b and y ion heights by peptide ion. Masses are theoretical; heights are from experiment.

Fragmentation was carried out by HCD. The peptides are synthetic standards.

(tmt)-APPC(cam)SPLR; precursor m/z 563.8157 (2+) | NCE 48
pic 175.119 intensité 999 [y1]
pic 288.203 intensité 20 [y2]
pic 301.207 intensité 949 [b1]
pic 365.189 intensité 80 [y6++]
pic 385.256 intensité 210 [y3]
pic 398.260 intensité 250 [b2]
pic 413.716 intensité 40 [y7++]
pic 472.288 intensité 160 [y4]
pic 632.318 intensité 140 [y5]
pic 655.344 intensité 100 [b4]
pic 729.371 intensité 270 [y6]
pic 742.376 intensité 90 [b5]
pic 826.424 intensité 320 [y7]

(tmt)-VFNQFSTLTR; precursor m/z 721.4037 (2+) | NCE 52
pic 175.119 intensité 859 [y1]
pic 276.167 intensité 140 [y2]
pic 329.239 intensité 999 [b1]
pic 389.251 intensité 80 [y3]
pic 476.307 intensité 440 [b2]
pic 490.298 intensité 40 [y4]
pic 577.330 intensité 40 [y5]
pic 590.350 intensité 380 [b3]
pic 718.409 intensité 170 [b4]
pic 724.399 intensité 20 [y6]
pic 852.457 intensité 10 [y7]
pic 865.477 intensité 30 [b5]
pic 952.509 intensité 10 [b6]
pic 1113.569 intensité 10 [y9]

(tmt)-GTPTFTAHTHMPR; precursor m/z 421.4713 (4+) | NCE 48
pic 175.119 intensité 310 [y1]
pic 270.639 intensité 30 [y4++]
pic 272.172 intensité 360 [y2]
pic 287.192 intensité 529 [b1]
pic 321.163 intensité 10 [y5++]
pic 388.239 intensité 999 [b2]
pic 389.693 intensité 20 [y6++]
pic 403.212 intensité 170 [y3]
pic 540.271 intensité 190 [y4]
pic 586.340 intensité 40 [b4]
pic 641.319 intensité 200 [y5]
pic 778.378 intensité 40 [y6]
pic 849.415 intensité 20 [y7]

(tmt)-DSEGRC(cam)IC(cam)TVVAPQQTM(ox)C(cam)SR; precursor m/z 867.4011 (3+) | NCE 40
pic 175.119 intensité 579 [y1]
pic 262.151 intensité 230 [y2]
pic 345.197 intensité 370 [b1]
pic 387.701 intensité 280 [b5++]
pic 422.182 intensité 200 [y3]
pic 432.229 intensité 140 [b2]
pic 467.716 intensité 140 [b6++]
pic 512.221 intensité 30 [y8++]
pic 524.258 intensité 60 [b7++]
pic 561.272 intensité 280 [b3]
pic 604.273 intensité 210 [b8++]
pic 618.293 intensité 130 [b4]
pic 654.797 intensité 789 [b9++]
pic 704.332 intensité 999 [b10++]
pic 753.866 intensité 859 [b11++]
pic 774.394 intensité 70 [b5]
pic 789.384 intensité 609 [b12++]
pic 901.940 intensité 130 [b14++]
pic 1023.435 intensité 40 [y8]
pic 1094.472 intensité 40 [y9]
pic 1308.587 intensité 50 [b9]
pic 1407.656 intensité 70 [b10]
pic 1506.724 intensité 50 [b11]
pic 1577.761 intensité 60 [b12]

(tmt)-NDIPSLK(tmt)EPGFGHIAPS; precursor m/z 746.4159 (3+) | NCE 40
pic 203.103 intensité 509 [y2]
pic 274.140 intensité 70 [y3]
pic 344.213 intensité 70 [b1]
pic 459.240 intensité 729 [b2]
pic 572.324 intensité 430 [b3]
pic 613.879 intensité 250 [b7++]
pic 669.377 intensité 50 [b4]
pic 678.400 intensité 739 [b8++]
pic 726.927 intensité 40 [b9++]
pic 755.438 intensité 330 [b10++]
pic 756.409 intensité 70 [b5]
pic 828.972 intensité 370 [b11++]
pic 833.462 intensité 20 [y14++]
pic 857.482 intensité 999 [b12++]
pic 869.493 intensité 40 [b6]
pic 926.012 intensité 120 [b13++]
pic 982.554 intensité 10 [b14++]
pic 1226.751 intensité 20 [b7]
pic 1355.793 intensité 30 [b8]

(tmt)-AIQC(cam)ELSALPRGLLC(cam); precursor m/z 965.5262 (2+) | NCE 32
pic 179.048 intensité 190 [y1]
pic 292.133 intensité 110 [y2]
pic 301.207 intensité 869 [b1]
pic 414.291 intensité 849 [b2]
pic 542.350 intensité 460 [b3]
pic 702.381 intensité 150 [b4]
pic 715.392 intensité 619 [y6]
pic 734.911 intensité 410 [b11++]
pic 763.422 intensité 90 [b12++]
pic 819.964 intensité 500 [b13++]
pic 828.476 intensité 290 [y7]
pic 831.423 intensité 420 [b5]
pic 876.506 intensité 999 [b14++]
pic 899.513 intensité 210 [y8]
pic 944.507 intensité 300 [b6]
pic 986.545 intensité 380 [y9]
pic 1031.539 intensité 160 [b7]
pic 1099.629 intensité 250 [y10]
pic 1102.576 intensité 250 [b8]
pic 1215.661 intensité 480 [b9]
pic 1228.672 intensité 100 [y11]
pic 1516.761 intensité 240 [y13]
pic 1629.845 intensité 110 [y14]

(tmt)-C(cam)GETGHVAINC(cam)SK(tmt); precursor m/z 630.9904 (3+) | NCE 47
pic 376.276 intensité 130 [y1]
pic 390.201 intensité 90 [b1]
pic 436.200 intensité 200 [b6++]
pic 447.222 intensité 70 [b2]
pic 463.308 intensité 140 [y2]
pic 485.734 intensité 20 [b7++]
pic 521.253 intensité 10 [b8++]
pic 576.265 intensité 300 [b3]
pic 623.338 intensité 110 [y3]
pic 677.313 intensité 300 [b4]
pic 734.334 intensité 999 [b5]
pic 737.381 intensité 130 [y4]
pic 850.465 intensité 40 [y5]
pic 871.393 intensité 70 [b6]
pic 921.503 intensité 50 [y6]

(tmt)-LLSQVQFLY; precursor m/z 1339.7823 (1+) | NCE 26
pic 343.254 intensité 90 [b1]
pic 456.338 intensité 180 [b2]
pic 543.370 intensité 120 [b3]
pic 570.292 intensité 10 [y4]
pic 671.429 intensité 430 [b4]
pic 770.497 intensité 729 [b5]
pic 898.556 intensité 719 [b6]
pic 997.535 intensité 20 [y8]
pic 1045.624 intensité 849 [b7]
pic 1158.708 intensité 999 [b8]

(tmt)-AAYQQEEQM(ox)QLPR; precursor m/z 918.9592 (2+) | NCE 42
pic 175.119 intensité 240 [y1]
pic 272.172 intensité 539 [y2]
pic 301.207 intensité 999 [b1]
pic 372.244 intensité 949 [b2]
pic 385.256 intensité 170 [y3]
pic 513.314 intensité 180 [y4]
pic 535.308 intensité 579 [b3]
pic 663.366 intensité 440 [b4]
pic 791.425 intensité 250 [b5]
pic 917.451 intensité 10 [y7]
pic 920.468 intensité 240 [b6]
pic 1049.510 intensité 220 [b7]
pic 1177.569 intensité 100 [b8]

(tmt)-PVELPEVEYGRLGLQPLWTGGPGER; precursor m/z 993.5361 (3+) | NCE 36
pic 175.119 intensité 777 [y1]
pic 426.291 intensité 236 [b2]
pic 515.257 intensité 111 [y5]
pic 555.334 intensité 999 [b3]
pic 572.279 intensité 222 [y6]
pic 668.418 intensité 721 [b4]
pic 673.326 intensité 166 [y7]
pic 749.909 intensité 250 [b11++]
pic 818.950 intensité 97 [y15++]
pic 834.962 intensité 83 [b13++]
pic 859.406 intensité 139 [y8]
pic 891.504 intensité 69 [b14++]
pic 894.513 intensité 444 [b6]
pic 928.992 intensité 541 [y17++]
pic 955.533 intensité 402 [b15++]
pic 1043.047 intensité 458 [y19++]
pic 1060.601 intensité 222 [b17++]
pic 1069.542 intensité 721 [y10]
pic 1122.624 intensité 430 [b8]
pic 1153.641 intensité 97 [b18++]
pic 1156.095 intensité 985 [y21++]
pic 1204.165 intensité 166 [b19++]
pic 1212.637 intensité 736 [y22++]
pic 1232.676 intensité 111 [b20++]
pic 1261.186 intensité 166 [b21++]
pic 1277.158 intensité 347 [y23++]
pic 1285.688 intensité 125 [b9]
pic 1326.693 intensité 291 [y24++]
pic 1367.707 intensité 291 [y13]
pic 1402.745 intensité 375 [b24++]
pic 1480.791 intensité 194 [y14]

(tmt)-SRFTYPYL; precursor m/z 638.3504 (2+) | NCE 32
pic 132.102 intensité 80 [y1]
pic 295.165 intensité 190 [y2]
pic 317.202 intensité 20 [b1]
pic 361.213 intensité 140 [b4++]
pic 392.218 intensité 569 [y3]
pic 442.745 intensité 400 [b5++]
pic 473.303 intensité 30 [b2]
pic 491.271 intensité 999 [b6++]
pic 555.281 intensité 70 [y4]
pic 572.803 intensité 939 [b7++]
pic 620.372 intensité 30 [b3]
pic 721.419 intensité 70 [b4]
pic 884.483 intensité 360 [b5]
pic 1144.599 intensité 50 [b7]

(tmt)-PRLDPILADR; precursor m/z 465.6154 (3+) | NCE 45
pic 175.119 intensité 929 [y1]
pic 242.166 intensité 799 [b2++]
pic 290.146 intensité 70 [y2]
pic 298.708 intensité 80 [b3++]
pic 356.221 intensité 999 [b4++]
pic 361.183 intensité 150 [y3]
pic 404.748 intensité 140 [b5++]
pic 461.290 intensité 50 [b6++]
pic 474.267 intensité 250 [y4]
pic 483.324 intensité 110 [b2]
pic 587.351 intensité 80 [y5]
pic 596.408 intensité 50 [b3]
pic 684.404 intensité 490 [y6]
pic 711.435 intensité 90 [b4]
pic 799.431 intensité 10 [y7]
pic 808.488 intensité 20 [b5]
pic 912.515 intensité 10 [y8]
pic 921.572 intensité 30 [b6]

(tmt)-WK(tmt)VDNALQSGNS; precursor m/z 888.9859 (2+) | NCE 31
pic 220.093 intensité 30 [y2]
pic 277.114 intensité 10 [y3]
pic 364.146 intensité 50 [y4]
pic 416.250 intensité 40 [b1]
pic 492.205 intensité 70 [y5]
pic 586.845 intensité 500 [b6++]
pic 605.289 intensité 20 [y6]
pic 643.387 intensité 599 [b7++]
pic 707.416 intensité 999 [b8++]
pic 750.932 intensité 370 [b9++]
pic 773.507 intensité 90 [b2]
pic 779.443 intensité 240 [b10++]
pic 790.369 intensité 20 [y8]
pic 836.465 intensité 480 [b11++]
pic 987.603 intensité 240 [b4]
pic 1101.646 intensité 120 [b5]
pic 1172.683 intensité 230 [b6]
pic 1285.767 intensité 290 [b7]
pic 1361.722 intensité 30 [y11]
pic 1413.825 intensité 130 [b8]
pic 1500.858 intensité 20 [b9]
pic 1557.879 intensité 20 [b10]